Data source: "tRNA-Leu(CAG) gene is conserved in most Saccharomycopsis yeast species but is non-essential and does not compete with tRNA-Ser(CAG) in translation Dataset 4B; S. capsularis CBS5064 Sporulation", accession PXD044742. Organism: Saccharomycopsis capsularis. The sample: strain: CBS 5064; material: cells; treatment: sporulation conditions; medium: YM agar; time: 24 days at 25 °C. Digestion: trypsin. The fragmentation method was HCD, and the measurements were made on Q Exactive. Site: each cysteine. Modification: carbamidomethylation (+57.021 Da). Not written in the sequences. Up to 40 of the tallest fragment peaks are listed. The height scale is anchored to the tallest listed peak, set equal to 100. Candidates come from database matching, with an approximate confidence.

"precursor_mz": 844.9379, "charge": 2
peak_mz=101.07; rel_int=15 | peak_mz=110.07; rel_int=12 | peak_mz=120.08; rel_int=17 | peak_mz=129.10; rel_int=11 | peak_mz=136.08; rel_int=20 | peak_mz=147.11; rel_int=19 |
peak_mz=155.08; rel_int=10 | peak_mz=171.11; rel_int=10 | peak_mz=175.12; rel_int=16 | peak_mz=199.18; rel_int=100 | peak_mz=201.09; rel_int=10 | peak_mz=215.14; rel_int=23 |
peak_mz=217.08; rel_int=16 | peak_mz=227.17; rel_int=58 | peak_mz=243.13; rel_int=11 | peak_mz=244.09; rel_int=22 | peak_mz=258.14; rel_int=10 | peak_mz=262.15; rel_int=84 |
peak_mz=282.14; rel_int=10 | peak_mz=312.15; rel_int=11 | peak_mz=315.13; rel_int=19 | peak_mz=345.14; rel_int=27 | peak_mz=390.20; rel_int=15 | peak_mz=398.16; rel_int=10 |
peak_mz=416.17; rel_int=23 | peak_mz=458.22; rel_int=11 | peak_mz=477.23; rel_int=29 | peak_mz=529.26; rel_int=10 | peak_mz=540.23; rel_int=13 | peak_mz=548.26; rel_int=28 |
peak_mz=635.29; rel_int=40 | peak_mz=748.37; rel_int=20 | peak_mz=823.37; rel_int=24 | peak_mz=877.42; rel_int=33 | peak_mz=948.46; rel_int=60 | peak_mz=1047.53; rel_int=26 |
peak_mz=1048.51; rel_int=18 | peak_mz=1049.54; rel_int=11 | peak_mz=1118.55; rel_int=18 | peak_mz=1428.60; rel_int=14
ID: LLTDQAVAELSASNEK (99%)
Calculated mass: 1687.8628 Da; Precursor error: -0.9 ppm; Explained intensity: 68%; Bond coverage: 10 of 15; Measured neutral mass: 1687.861 Da; Order taken from the database: T3-A6, N14-E15
Fragment matches:
101.07,Q immonium
129.10,y1-H2O
147.11,y1
171.11,int(AV)
199.18,a2
201.09,int(AE)
215.14,int(LT)
217.08,int(TD)
227.17,b2
243.13,int(EL)
244.09,int(DQ)
258.14,y2-H2O
315.13,int(DQA)
345.14,int(TDQ)
390.20,y3
416.17,int(TDQA)
458.22,int(LTDQ)
477.23,y4
548.26,y5
635.29,y6
748.37,y7
877.42,y8
948.46,y9
1047.53,y10